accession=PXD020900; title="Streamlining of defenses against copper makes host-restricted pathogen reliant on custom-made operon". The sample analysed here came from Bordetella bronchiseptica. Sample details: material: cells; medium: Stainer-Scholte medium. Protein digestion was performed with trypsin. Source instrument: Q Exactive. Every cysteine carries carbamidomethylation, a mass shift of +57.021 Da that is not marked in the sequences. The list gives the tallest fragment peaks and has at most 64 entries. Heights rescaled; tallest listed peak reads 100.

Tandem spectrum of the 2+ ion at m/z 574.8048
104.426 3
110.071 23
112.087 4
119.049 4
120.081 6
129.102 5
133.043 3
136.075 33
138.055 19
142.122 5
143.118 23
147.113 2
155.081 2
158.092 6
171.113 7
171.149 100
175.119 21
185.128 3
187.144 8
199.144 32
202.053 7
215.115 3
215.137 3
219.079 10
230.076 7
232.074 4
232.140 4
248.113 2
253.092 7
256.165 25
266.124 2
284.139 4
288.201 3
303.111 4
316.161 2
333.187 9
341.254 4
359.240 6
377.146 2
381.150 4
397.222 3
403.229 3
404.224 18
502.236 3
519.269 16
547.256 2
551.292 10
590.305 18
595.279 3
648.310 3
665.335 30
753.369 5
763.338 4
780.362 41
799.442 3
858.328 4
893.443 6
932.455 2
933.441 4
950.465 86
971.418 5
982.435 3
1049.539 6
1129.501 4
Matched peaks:
175.119: y1
232.140: y2
333.187: y3
404.224: y4
551.292: y5
665.335: y6
780.362: y7
893.443: y8
950.465: y9
1049.539: y10
199.144: b2
256.165: b3
158.092: y1-NH3
215.115: y2-NH3
316.161: y3-NH3
648.310: y6-NH3
763.338: y7-NH3
932.455: y9-H2O
933.441: y9-NH3
171.149: a2
143.118: int. GI-CO
171.113: int. GI
230.076: int. DN
377.146: int. DNF
112.087: Imm-R-NH3
120.081: Imm-F
First choice: VVGIDNFATGR (high, 99%)
Mass error: -3.1 ppm
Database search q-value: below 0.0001
Protein: NAD(P)H-binding protein, PF13460 family (L490_4995, A0ABR4RFM6)
Location: 28-38
Taxon: Bordetella bronchiseptica
Measured neutral mass: 1147.595 Da
Residues whose order the peaks leave open: none
Likely co-fragmented peptide: ITGAHDFNDYACALR (3+, m/z 575.27): b2 215.137, y2 288.201, y3 359.240, y4 519.269, y5 590.305, b6 595.279, y6 753.369, b9 971.418, y8 982.435, y9 1129.501